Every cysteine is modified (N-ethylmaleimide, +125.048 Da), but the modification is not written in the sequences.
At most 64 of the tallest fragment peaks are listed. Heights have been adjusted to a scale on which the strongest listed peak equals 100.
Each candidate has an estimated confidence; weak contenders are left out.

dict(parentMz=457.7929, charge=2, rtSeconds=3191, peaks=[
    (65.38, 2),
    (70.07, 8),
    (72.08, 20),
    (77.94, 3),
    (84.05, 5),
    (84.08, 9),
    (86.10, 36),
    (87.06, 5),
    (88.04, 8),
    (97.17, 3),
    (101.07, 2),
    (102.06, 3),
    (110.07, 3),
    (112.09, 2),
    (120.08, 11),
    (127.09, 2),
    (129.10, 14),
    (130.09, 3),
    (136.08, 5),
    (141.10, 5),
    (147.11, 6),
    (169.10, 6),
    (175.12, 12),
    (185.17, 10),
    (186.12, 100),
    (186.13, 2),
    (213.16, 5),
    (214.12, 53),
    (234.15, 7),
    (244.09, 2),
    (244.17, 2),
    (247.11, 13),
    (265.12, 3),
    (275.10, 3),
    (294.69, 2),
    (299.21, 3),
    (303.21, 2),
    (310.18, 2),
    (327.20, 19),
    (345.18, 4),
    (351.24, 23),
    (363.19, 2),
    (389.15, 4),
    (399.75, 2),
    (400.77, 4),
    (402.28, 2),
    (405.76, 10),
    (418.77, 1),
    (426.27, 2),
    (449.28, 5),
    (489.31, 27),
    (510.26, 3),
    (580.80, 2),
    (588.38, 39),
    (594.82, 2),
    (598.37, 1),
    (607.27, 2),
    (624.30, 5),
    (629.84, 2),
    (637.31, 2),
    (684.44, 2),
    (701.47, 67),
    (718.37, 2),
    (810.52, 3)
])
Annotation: y1 = 175.12; y2 = 303.21; y3 = 402.28; y4 = 489.31; y5 = 588.38; y5^2+ = 294.69; y6 = 701.47; y6^2+ = 351.24; y7^2+ = 400.77; b2 = 214.12; b3 = 327.20; b4 = 426.27; y6-NH3 = 684.44; b3-NH3 = 310.18; a1 = 87.06; a2 = 186.12; a3 = 299.21; precursor-NH3^2+ = 449.28; internal VL-CO = 185.17; internal VL = 213.16; imm(V) = 72.08; imm(K-NH3) = 84.08; imm(L/I) = 86.10; imm(R-NH3) = 112.09
Assignment: NVLVSVKR
Probability: 0.99
Precursor mass error: +0.4 ppm
Cleavages seen: 7 of 7
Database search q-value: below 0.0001
Protein match: Ciz1 zinc finger protein, isoform A (Ciz1, Q9VT61)
Taxon: Drosophila melanogaster
Precursor neutral mass: 913.571 Da

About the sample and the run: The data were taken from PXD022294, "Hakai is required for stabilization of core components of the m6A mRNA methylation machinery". The biological source of the sample is Drosophila melanogaster. Sample details: strain: S2R+; material: cells; genotype: control knockdown (lacZ dsRNA). Proteins were proteolysed with trypsin. Instrument and fragmentation method: Q Exactive Plus, HCD.